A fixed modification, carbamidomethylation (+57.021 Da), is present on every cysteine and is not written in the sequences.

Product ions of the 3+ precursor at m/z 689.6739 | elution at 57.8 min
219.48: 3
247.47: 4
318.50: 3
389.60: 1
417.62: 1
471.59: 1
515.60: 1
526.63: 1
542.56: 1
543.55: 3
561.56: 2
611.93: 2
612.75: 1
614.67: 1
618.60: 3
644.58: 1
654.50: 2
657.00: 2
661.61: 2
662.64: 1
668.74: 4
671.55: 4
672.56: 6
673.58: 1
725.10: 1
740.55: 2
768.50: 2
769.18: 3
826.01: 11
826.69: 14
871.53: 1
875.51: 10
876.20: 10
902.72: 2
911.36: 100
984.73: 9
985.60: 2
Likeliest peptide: VFAVDSILTHLMCMQSSK
Confidence in the match: 0.99
Theoretical neutral mass: 2065.9999 Da
Error: -0.0 ppm
Bond coverage: 7 of 17
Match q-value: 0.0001
Source protein: Eukaryotic translation initiation factor 3 subunit 7 (CHLRE_05g242300v5, A0A2K3DSI2)
Organism: Chlamydomonas reinhardtii
Order not shown by the fragments: S6-I7, L8-M12, C13-K18
Peak identities: 219.48 -> a2 | 247.47 -> b2 | 318.50 -> b3 | 657.00 -> y17+++ | 668.74 -> y11++ | 740.55 -> y6 | 768.50 -> y13++ | 826.01 -> y14++ | 875.51 -> y15++ | 911.36 -> y16++ | 984.73 -> y8 or y17++

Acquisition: The sample was prepared from Chlamydomonas reinhardtii. Recorded for this sample: run type: fraction series; material: whole cells; fraction: 50. Digestion: trypsin. Fragmentation by CID. Expect fragment mass errors of up to 0.5 m/z.